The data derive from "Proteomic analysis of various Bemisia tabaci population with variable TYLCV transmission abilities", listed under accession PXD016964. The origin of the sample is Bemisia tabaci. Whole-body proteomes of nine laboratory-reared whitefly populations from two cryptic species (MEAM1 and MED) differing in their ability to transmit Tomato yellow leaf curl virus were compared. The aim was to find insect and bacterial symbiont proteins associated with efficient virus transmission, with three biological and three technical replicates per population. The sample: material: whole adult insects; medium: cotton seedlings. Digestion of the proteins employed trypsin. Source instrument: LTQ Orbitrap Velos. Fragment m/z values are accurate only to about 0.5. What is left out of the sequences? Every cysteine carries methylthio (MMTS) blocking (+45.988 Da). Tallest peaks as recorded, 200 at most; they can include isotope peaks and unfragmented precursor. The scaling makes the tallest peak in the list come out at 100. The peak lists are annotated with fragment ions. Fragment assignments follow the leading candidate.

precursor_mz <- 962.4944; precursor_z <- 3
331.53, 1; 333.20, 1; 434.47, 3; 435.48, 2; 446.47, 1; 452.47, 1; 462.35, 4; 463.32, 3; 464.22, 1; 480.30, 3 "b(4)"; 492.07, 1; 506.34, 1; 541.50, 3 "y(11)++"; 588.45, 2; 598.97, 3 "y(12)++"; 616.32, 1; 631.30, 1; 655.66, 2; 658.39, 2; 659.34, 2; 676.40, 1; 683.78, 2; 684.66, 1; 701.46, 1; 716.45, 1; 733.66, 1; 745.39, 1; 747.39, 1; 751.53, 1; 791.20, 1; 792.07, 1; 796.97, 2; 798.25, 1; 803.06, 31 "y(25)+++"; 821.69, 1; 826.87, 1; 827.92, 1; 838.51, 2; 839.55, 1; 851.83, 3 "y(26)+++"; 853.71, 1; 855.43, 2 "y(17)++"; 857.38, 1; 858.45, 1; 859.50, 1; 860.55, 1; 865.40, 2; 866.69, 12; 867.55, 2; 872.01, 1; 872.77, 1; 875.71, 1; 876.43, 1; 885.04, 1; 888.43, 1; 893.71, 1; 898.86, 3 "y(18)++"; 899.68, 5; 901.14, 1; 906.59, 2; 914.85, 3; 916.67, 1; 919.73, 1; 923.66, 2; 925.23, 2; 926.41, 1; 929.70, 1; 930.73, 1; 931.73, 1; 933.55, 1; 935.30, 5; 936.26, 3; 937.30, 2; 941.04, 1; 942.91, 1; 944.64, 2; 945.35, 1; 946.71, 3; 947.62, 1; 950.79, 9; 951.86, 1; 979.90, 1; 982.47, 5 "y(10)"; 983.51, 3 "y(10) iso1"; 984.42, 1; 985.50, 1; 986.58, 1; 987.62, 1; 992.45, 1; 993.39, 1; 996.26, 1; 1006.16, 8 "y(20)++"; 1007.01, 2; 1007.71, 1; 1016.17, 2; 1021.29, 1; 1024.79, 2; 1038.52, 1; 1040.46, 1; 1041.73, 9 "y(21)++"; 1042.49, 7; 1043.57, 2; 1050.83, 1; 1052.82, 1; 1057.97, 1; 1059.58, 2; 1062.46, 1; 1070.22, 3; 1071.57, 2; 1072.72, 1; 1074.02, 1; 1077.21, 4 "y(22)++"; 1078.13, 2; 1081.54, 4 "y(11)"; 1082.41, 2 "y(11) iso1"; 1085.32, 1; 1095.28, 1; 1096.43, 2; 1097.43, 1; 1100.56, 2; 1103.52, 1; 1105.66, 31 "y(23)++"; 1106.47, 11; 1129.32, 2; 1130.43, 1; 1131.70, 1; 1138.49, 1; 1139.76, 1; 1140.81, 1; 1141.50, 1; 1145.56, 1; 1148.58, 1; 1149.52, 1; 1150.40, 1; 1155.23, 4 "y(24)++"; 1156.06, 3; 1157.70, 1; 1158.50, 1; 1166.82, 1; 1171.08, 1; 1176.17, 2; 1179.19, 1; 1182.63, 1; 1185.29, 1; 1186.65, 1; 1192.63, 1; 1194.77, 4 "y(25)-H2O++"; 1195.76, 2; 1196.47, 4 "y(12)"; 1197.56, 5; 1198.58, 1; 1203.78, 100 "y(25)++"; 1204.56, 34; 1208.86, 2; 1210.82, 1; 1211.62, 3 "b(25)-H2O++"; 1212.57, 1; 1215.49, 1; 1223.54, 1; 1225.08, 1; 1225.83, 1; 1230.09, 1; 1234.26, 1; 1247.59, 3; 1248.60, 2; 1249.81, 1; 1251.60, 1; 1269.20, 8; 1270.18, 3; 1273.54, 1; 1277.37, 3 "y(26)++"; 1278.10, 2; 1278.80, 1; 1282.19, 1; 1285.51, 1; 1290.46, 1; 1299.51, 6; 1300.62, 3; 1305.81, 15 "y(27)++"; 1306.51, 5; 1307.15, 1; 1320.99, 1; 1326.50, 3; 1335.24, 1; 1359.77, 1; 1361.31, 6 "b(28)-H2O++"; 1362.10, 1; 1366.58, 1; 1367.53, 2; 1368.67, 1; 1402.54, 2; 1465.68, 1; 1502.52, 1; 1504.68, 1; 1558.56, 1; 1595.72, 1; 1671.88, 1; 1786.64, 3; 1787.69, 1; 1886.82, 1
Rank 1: QFGFPVGAATLSDEVGIDVGSHIAADLAK
Confidence in the match: firm, 99%
Modified residues: none
Chemical formula: C129H201N33O42
Mass error: +0.2 ppm
Share of listed intensity explained: 44%
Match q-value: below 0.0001
Source protein: Trifunctional enzyme subunit alpha, mitochondrial (BEMITA_LOCUS118, A0AAI8Y632)
Protein's organism: Bemisia tabaci
Precursor neutral mass: 2884.461 Da
Stretches of unproven order: Q1-F2, T10-L11, D13-I17, G20-K29